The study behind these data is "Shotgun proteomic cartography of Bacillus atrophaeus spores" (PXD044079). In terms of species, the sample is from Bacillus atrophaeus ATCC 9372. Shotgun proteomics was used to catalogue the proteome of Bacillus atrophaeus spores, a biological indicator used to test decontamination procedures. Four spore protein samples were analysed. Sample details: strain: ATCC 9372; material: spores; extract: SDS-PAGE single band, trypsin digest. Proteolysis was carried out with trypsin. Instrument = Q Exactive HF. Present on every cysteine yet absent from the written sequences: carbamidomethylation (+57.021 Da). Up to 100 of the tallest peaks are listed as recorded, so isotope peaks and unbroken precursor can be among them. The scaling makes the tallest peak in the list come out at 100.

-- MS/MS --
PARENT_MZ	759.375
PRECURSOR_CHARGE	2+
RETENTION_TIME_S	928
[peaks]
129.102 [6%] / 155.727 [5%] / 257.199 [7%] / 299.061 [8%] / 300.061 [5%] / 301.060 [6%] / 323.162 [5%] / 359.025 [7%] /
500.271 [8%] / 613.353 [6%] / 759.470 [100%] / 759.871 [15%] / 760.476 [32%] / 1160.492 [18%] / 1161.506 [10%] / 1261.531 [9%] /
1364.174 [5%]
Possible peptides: {"KKTPNEADEMAQR": "weak, 60%"}
Explained peaks: 257.199 b2, 1160.492 y10, 1161.506 y10 M+1, 1261.531 y11